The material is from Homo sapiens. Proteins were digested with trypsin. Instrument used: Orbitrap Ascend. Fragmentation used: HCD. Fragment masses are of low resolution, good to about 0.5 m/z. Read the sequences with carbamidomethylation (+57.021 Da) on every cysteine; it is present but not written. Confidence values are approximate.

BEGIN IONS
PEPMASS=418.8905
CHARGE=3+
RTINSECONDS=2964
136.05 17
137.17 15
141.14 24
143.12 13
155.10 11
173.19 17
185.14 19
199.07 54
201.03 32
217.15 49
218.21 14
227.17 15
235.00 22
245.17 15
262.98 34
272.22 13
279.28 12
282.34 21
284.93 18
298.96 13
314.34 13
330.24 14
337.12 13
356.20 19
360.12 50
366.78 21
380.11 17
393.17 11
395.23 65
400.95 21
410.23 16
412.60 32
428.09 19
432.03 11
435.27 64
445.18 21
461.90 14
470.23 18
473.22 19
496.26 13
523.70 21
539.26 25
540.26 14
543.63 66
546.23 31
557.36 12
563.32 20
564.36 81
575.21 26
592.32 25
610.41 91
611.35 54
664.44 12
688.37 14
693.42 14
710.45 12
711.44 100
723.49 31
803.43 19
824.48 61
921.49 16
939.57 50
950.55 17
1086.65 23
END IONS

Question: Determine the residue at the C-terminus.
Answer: Lysine, K.

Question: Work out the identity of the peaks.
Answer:
y1: 155.10
y3: 435.27
y4: 564.36
y5: 711.44
y5(2+): 356.20
y6: 824.48
y7: 939.57
y7(2+): 470.23
y8: 1086.65
y8(2+): 543.63
y9(2+): 592.32
y9(3+): 395.23
y5-18: 693.42
y7-18: 921.49
a2: 141.14

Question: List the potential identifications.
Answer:
1. APFDLFENR[Label:13C(6)15N(4)]K[Label:13C(6)15N(2)]: 99%

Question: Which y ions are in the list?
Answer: y1, y3, y4, y5, y6, y7, y8 and y9.

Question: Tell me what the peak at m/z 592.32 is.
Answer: The peak at m/z 592.32 is the ion y9(2+), which here means the last 9 residues (PFDLFENRK), charge 2+.